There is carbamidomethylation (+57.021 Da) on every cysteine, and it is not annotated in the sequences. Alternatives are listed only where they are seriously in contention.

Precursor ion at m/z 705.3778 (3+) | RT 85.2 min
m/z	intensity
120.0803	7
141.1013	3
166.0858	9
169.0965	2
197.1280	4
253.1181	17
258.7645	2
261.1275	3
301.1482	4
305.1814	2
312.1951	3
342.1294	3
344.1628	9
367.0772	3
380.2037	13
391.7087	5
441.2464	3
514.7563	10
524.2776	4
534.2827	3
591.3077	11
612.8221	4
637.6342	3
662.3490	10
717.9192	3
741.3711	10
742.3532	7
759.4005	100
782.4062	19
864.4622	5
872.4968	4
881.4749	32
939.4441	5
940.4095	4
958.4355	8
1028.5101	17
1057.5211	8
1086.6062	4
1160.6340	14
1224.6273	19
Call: IPTLNNEVM[Oxidation]LTIPAGTQTGK
Confidence: confident
Calculated mass: 2113.1089 Da
Precursor mass error: +1.3 ppm
Bond coverage: 10 of 19
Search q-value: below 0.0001
Observed mass: 2113.112 Da
Stretches of unproven order: I1-T3, L4-E7, L10-T11, T16-Q17, T18-K20
Marked peaks: 759.40 = y8+ | 881.47 = b8+ | 1224.63 = b11-H2O+ | 782.41 = b7+ | 1028.51 = b9+ | 380.20 = y8++ | 591.31 = y6+ | 662.35 = y7+ | 864.46 = b8-NH3+ | 872.50 = y9+ | 1086.61 = y11+ | 534.28 = y5+ | 261.13 = int M[Oxidation]L | 312.20 = b3+ | 141.10 = int PA-CO | 305.18 = y3+ | 169.10 = int PA

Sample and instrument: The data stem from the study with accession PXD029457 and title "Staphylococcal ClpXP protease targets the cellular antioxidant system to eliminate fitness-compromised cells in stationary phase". The sample comes from Staphylococcus aureus. Digestion was done with trypsin. Source instrument: Orbitrap Fusion Lumos.